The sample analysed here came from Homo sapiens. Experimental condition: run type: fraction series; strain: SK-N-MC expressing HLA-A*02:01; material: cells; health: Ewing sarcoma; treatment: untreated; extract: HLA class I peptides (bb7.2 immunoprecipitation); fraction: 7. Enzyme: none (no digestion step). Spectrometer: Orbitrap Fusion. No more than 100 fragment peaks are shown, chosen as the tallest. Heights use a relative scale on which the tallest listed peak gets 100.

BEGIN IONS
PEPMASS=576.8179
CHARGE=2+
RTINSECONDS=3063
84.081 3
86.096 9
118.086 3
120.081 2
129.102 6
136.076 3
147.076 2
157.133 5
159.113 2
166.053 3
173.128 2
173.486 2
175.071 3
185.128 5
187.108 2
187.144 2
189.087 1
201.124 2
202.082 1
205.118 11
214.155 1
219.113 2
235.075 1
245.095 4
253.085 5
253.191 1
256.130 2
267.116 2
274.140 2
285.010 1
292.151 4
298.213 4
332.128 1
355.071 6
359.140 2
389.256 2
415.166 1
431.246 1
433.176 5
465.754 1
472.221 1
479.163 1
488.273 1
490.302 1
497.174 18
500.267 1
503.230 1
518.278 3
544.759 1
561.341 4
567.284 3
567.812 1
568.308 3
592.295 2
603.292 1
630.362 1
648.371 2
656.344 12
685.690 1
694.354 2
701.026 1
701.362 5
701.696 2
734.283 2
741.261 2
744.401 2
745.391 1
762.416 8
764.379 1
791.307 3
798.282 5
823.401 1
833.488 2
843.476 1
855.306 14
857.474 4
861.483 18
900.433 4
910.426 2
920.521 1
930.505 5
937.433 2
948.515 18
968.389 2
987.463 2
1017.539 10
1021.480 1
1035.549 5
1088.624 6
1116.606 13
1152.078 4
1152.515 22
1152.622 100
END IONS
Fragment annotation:
ion	m/z
y1 +V	118.09
y2 +S	205.12
y3 +S	292.15
y6 +SNV	592.30
y8 +TA	764.38
b3 +KIF	389.26
b4 +T	490.30
b5 +A	561.34
b6 +S	648.37
b7 +N	762.42
b8 +V	861.48
b8(2+)	431.25
b9 +S	948.52
b10 +S	1035.55
b10(2+)	518.28
y2-H2O	187.11
y3-H2O	274.14
b6-H2O	630.36
b7-H2O	744.40
b7-NH3	745.39
b8-H2O	843.48
b9-H2O	930.51
b9-H2O(2+)	465.75
b10-H2O	1017.54
a8	833.49
a9	920.52
p-H2O(2+)	567.81
p-NH3(2+)	568.31
p	1152.62
imm K-NH3	84.08
imm L/I	86.10
imm F	120.08
Peptide matches:
- KIFTASNVSSV (confidence 99%)
Calculated mass: 1151.6186 Da | Error: +2.3 ppm | Matched intensity: 51% | Cleavages seen: 8 of 10 | Protein: Ubiquitin-associated protein 2-like (UBAP2L, Q14157) | Residues: 257-267 | Organism: Homo sapiens | Precursor neutral mass: 1151.621 Da | Order not fixed by the main ion series: K1-F3